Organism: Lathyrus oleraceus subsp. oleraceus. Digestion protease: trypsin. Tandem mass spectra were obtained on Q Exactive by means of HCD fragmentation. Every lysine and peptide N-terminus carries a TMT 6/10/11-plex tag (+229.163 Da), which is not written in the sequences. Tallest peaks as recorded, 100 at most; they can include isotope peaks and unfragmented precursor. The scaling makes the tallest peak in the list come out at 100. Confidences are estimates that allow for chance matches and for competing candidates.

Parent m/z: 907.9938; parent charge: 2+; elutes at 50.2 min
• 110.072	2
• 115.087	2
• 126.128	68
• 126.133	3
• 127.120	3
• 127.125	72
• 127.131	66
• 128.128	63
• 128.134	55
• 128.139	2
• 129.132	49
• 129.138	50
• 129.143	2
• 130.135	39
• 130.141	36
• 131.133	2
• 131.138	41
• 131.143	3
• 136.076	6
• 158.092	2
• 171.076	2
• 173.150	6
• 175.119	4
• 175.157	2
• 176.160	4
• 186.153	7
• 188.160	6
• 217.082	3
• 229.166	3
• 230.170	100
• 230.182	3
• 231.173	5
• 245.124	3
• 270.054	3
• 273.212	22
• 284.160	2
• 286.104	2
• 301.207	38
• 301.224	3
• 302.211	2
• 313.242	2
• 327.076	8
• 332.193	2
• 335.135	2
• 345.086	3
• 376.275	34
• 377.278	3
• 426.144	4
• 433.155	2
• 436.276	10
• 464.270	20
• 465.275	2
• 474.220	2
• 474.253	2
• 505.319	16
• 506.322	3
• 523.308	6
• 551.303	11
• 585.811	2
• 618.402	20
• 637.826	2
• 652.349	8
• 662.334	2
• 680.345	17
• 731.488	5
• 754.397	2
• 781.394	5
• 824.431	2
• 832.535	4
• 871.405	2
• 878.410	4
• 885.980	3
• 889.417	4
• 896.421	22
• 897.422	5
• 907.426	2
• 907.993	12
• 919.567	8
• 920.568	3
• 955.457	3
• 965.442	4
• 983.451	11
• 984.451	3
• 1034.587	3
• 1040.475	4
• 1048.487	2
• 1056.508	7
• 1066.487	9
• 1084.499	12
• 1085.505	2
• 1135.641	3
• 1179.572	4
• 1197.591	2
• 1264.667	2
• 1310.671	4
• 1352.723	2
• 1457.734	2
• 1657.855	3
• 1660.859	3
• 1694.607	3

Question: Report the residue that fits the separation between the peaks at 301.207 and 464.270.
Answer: Gap: 163.063 | Match: tyrosine (Y) | Residue mass: 163.063

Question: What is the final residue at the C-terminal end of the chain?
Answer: Lysine (K).

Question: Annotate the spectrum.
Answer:
* 126.128 = reporter
* 126.133 = reporter
* 127.120 = reporter
* 127.125 = reporter
* 127.131 = reporter
* 128.128 = reporter
* 128.134 = reporter
* 128.139 = reporter
* 129.132 = reporter
* 129.138 = reporter
* 129.143 = reporter
* 130.135 = reporter
* 130.141 = reporter
* 131.133 = reporter
* 131.138 = reporter
* 131.143 = reporter
* 136.076 = imm(Y)
* 217.082 = internal-SE
* 230.170 = intact tag
* 231.173 = intact tag isotope
* 273.212 = a1
* 301.207 = b1
* 302.211 = b1 isotope
* 376.275 = y1
* 377.278 = y1 isotope
* 433.155 = internal-SETD
* 436.276 = a2
* 464.270 = b2
* 465.275 = b2 isotope
* 505.319 = y2
* 506.322 = y2 isotope
* 523.308 = a3
* 551.303 = b3
* 618.402 = y3
* 652.349 = a4
* 662.334 = b4-H2O
* 680.345 = b4
* 731.488 = y4
* 781.394 = b5
* 832.535 = y5
* 878.410 = b6-H2O
* 896.421 = b6
* 897.422 = b6 isotope
* 907.993 = prec 2+
* 919.567 = y6
* 920.568 = y6 isotope
* 955.457 = a7
* 965.442 = b7-H2O
* 983.451 = b7
* 984.451 = b7 isotope
* 1034.587 = y7
* 1056.508 = a8
* 1066.487 = b8-H2O
* 1084.499 = b8
* 1085.505 = b8 isotope
* 1135.641 = y8
* 1179.572 = b9-H2O
* 1197.591 = b9
* 1310.671 = b10

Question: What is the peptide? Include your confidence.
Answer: AYSETDSTILEK (0.99)

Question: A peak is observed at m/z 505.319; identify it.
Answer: It is y2 at m/z 505.319: the last 2 residues (EK), charge 1+.

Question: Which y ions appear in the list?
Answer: y1, y2, y3, y4, y5, y6, y7 and y8.